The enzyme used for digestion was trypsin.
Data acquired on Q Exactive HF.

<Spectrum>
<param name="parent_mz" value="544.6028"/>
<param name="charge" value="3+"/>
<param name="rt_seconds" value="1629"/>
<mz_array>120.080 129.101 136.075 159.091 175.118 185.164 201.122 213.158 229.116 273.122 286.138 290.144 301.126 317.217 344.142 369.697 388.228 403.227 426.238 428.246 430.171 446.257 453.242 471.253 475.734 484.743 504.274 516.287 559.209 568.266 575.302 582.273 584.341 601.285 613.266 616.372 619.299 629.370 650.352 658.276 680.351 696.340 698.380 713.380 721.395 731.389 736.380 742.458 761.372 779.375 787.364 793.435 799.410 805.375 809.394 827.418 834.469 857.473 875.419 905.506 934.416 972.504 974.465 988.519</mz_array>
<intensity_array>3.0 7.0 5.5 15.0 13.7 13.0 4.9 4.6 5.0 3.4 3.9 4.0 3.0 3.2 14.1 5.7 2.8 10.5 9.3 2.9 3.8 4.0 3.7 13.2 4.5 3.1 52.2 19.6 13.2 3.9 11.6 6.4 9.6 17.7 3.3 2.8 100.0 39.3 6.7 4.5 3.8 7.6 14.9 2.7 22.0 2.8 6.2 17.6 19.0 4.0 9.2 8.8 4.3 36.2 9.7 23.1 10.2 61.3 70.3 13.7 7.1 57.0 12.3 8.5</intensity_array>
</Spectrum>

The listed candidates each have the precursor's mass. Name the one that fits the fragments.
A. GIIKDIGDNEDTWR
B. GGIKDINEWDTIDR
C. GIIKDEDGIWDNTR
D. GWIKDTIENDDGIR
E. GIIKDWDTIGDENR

Answer: B

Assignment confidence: confident
Explained peaks: 159.091 (W immonium), 175.118 (y1), 290.144 (y2), 403.227 (y3), 430.171 (internal NEW), 453.242 (b5-H2O), 471.253 (b5), 504.274 (y4), 584.341 (b6), 601.285 (y5-H2O), 619.299 (y5), 698.380 (b7), 779.375 (y13-NH3^2+), 787.364 (y6-H2O), 805.375 (y6), 827.418 (b8), 934.416 (y7)